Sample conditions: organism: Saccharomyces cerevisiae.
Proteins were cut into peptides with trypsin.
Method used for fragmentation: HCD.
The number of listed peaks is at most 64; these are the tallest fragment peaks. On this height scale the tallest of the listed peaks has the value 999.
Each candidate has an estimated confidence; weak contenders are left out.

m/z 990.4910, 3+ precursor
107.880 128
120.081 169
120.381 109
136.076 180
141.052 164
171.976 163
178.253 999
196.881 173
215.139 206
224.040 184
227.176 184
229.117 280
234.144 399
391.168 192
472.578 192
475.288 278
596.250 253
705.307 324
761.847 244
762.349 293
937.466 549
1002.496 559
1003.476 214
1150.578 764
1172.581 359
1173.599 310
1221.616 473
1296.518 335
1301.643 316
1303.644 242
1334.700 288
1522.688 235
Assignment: NM[+31.9898]ITGTSQADC[+71.0371]AILIIAGGVGEFEAGISK (very weak)
Annotated peaks: y2 (234.144) | y5 (475.288) | y9 (937.466) | y12 (1150.578) | y13 (1221.616) | y14 (1334.700) | b3 (391.168) | b12 (1296.518) | b14 (1522.688) | imm F (120.081)